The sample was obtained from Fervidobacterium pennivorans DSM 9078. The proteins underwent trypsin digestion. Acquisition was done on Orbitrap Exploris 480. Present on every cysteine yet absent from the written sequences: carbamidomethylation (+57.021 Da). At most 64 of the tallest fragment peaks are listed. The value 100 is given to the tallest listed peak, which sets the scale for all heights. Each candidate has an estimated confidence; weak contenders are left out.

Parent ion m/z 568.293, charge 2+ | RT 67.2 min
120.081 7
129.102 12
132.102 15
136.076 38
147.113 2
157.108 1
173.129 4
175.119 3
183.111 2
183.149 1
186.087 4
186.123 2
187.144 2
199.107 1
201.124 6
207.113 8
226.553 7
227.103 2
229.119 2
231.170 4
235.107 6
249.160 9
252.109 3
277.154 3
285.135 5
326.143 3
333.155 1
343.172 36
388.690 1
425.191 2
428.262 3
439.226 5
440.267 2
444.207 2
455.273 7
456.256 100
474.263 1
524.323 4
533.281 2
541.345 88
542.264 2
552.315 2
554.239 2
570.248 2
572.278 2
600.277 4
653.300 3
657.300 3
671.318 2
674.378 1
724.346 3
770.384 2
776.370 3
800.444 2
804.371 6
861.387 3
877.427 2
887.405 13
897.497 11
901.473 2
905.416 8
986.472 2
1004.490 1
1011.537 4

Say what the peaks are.
  132.102 y(1) +L
  231.170 y(2) +V
  901.473 y(8)
  235.107 b(2) +YA
  600.277 b(5) +VEH
  657.300 b(6) +G
  804.371 b(7) +F
  905.416 b(8) +T
  1004.490 b(9) +V
  887.405 b(8)-H2O
  444.207 b(8)-H2O(2+)
  986.472 b(9)-H2O
  207.113 a(2)
  776.370 a(7)
  120.081 F immonium
  136.076 Y immonium

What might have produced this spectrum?
1. YAVEHGFTVL: 99%

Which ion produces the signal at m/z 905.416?
m/z 905.416 = b(8); the first 8 residues (YAVEHGFT), charge 1+.

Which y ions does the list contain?
y1, y2 and y8.

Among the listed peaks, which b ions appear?
b2, b5, b6, b7, b8 and b9.

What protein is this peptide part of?
TIGR00269 family protein (Ferpe_1290, H9UCX7), residues 143 to 152.